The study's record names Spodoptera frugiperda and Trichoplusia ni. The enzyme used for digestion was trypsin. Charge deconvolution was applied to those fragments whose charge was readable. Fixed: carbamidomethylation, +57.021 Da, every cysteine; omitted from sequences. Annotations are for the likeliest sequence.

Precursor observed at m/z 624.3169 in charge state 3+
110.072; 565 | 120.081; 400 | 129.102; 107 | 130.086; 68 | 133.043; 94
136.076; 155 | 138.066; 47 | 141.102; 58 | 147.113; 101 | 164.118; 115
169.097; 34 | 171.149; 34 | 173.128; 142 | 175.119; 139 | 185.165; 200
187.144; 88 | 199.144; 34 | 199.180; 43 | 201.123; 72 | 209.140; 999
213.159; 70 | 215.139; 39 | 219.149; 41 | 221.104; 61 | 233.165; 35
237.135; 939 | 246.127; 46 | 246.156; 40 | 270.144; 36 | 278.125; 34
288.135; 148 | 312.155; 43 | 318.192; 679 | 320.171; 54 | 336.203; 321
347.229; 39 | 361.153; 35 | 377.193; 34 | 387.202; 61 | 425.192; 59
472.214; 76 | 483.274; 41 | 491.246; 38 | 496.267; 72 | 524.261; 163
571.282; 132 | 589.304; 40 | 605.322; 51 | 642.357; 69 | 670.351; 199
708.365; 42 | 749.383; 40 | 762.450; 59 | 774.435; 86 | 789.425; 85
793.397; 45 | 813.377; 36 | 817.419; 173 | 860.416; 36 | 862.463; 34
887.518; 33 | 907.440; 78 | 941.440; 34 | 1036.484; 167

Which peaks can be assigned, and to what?
- y1 +K, 147.113
- y3 +TV, 347.229
- y7, 813.377
- y8 +Q, 941.440
- b4, 472.214
- b5 +V, 571.282
- b6 +V, 670.351
- b7 +F, 817.419
- y1-H2O, 129.102
- y1-NH3, 130.086
- y7-CH4SO, 749.383
- a6, 642.357
- a7, 789.425
- Imm-F, 120.081

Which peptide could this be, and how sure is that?
RDAEVVFIQDM[+15.9949]GFTVK, 0.99

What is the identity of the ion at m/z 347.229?
What appears at m/z 347.229 is y3, namely the last 3 residues (TVK), charge 1+.

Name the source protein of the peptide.
Clustered mitochondria protein homolog (LOC118269190, A0A9R0D4P0, Spodoptera frugiperda), residues 308 to 323 (other genes whose proteins hold it: 2).

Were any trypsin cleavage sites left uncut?
1, namely after R1.

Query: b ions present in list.
b4, b5, b6 and b7.